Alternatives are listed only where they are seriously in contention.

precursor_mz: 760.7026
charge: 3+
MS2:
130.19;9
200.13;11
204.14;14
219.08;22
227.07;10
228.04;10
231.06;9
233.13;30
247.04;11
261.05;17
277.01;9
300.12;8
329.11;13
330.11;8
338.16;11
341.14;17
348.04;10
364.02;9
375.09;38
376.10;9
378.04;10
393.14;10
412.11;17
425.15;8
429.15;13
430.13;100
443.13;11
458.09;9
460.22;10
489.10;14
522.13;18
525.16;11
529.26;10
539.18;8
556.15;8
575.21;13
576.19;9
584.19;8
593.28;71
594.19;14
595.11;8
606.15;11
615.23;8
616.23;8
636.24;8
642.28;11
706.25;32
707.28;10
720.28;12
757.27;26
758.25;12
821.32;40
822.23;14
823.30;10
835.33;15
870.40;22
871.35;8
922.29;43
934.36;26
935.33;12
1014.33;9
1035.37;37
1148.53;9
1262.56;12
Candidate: VFNQFTEM(+15.99)FSVLDLAEM(+15.99)VK
Assignment confidence: near certain, 99%
Chemical formula: C103H158N22O32S2
Precursor error: +0.3 ppm
Share of listed intensity explained: 37%
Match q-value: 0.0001
From protein: UDP-sulfoquinovose synthase (Tery_0398, Q119G0)
Location: 294-312
Protein's organism: Trichodesmium erythraeum
Interpreted peaks: 219.08 -> a2, 228.04 -> y2-H2O, 247.04 -> b2, 375.09 -> y3-H2O, 393.14 -> y3, 489.10 -> b4, 522.13 -> y4, 575.21 -> y5-H2O, 593.28 -> y5, 594.19 -> y5 iso1, 615.23 -> b10-H2O²⁺, 636.24 -> b5, 706.25 -> y6, 707.28 -> y6 iso1, 821.32 -> y7, 822.23 -> y7 iso1, 835.33 -> b14-H2O²⁺, 934.36 -> y8, 935.33 -> y8 iso1

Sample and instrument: Sample from Trichodesmium erythraeum IMS101. Sample details: strain: IMS101. Enzyme used for proteolysis: trypsin. The instrument in this experiment was Orbitrap Fusion. Fragment m/z values are accurate only to about 0.5.